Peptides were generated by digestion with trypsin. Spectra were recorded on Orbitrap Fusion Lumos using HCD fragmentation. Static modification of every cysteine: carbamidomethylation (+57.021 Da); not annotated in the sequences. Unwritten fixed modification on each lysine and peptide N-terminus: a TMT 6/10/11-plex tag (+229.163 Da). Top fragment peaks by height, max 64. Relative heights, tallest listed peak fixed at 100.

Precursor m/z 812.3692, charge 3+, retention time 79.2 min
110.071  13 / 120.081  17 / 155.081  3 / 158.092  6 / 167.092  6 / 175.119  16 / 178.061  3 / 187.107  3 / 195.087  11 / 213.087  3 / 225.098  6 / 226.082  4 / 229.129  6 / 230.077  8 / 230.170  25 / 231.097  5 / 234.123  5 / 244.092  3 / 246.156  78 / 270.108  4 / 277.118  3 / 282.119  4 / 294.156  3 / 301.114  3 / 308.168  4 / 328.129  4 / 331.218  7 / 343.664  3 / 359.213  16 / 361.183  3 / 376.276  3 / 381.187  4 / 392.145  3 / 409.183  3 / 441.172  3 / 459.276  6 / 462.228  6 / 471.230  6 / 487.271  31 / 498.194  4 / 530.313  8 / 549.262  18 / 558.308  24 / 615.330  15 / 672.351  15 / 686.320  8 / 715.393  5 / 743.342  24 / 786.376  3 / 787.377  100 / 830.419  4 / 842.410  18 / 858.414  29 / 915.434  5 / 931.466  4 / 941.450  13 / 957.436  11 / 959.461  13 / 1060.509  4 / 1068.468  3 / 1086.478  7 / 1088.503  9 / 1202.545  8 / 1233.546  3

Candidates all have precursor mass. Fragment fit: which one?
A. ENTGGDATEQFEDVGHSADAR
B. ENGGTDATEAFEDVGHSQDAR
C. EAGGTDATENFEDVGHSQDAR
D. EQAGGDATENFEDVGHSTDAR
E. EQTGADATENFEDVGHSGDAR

The answer is D, EQAGGDATENFEDVGHSTDAR.

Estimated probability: 99%
Fragment assignments: 110.071 = imm H, 120.081 = imm F, 158.092 = y1-NH3+, 167.092 = int. GH-CO, 175.119 = y1+, 195.087 = int. GH, 213.087 = int. TE-H2O, 225.098 = int. HS, 226.082 = int. EN-H2O, 229.129 = y2-NH3+, 230.077 = int. GGD, 230.170 = cleaved tag, 231.097 = int. TE, 244.092 = int. EN, 246.156 = y2+, 277.118 = int. FE, 282.119 = int. GHS, 294.156 = int. VGH, 301.114 = int. AGGD, 331.218 = a1+, 343.664 = y6++, 359.213 = b1+, 361.183 = y3+, 381.187 = int. VGHS, 392.145 = int. FED, 409.183 = int. DVGH, 441.172 = int. HSTD, 459.276 = a2+, 462.228 = y4+, 487.271 = b2+, 530.313 = a3+, 549.262 = y5+, 558.308 = b3+, 615.330 = b4+, 672.351 = b5+, 686.320 = y6+, 743.342 = y7+, 787.377 = b6+, 830.419 = a7+, 842.410 = y8+, 858.414 = b7+, 931.466 = a8+, 941.450 = b8-H2O+, 957.436 = y9+, 959.461 = b8+, 1060.509 = a9+, 1068.468 = y10-H2O+, 1086.478 = y10+, 1088.503 = b9+, 1202.545 = b10+, 1233.546 = y11+